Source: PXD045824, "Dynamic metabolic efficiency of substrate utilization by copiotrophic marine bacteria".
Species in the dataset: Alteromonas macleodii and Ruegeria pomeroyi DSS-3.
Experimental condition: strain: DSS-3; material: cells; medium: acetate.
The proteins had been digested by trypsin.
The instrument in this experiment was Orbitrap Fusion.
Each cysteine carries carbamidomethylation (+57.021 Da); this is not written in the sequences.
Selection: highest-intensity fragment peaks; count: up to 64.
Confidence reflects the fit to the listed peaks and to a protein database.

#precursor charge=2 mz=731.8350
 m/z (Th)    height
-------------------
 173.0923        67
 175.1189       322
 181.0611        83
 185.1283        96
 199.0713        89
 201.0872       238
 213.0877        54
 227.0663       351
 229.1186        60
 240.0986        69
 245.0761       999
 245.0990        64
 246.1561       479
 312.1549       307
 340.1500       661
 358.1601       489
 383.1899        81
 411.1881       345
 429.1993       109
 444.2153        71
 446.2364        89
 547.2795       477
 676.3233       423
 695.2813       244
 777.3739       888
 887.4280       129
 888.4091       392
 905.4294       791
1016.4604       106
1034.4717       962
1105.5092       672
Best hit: EDLAEQTETAEAR [confident]
Elemental formula: C58H95N17O27 | Calculated mass: 1461.6583 Da | Mass error: -2.0 ppm | Share of listed intensity explained: 90% | Cleavages seen: 10 of 12 | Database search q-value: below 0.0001 | From protein: Chromosome partition protein Smc (smc, Q5LNH7) | Species: Ruegeria pomeroyi | Residues the ladder does not order: E1-D2, A10-E11
Assigned peaks: 245.0761 -> b2; 1034.4717 -> y9; 777.3739 -> y7; 905.4294 -> y8; 1105.5092 -> y10; 340.1500 -> b3-H2O; 358.1601 -> b3; 246.1561 -> y2; 547.2795 -> y5; 676.3233 -> y6; 888.4091 -> y8-NH3; 227.0663 -> b2-H2O; 411.1881 -> b4-H2O; 175.1189 -> y1; 201.0872 -> AE internal; 887.4280 -> y8-H2O; 429.1993 -> b4; 1016.4604 -> y9-H2O; 185.1283 -> LA internal; 446.2364 -> y4; 444.2153 -> y8-H2O++; 173.0923 -> TA internal; 229.1186 -> DL internal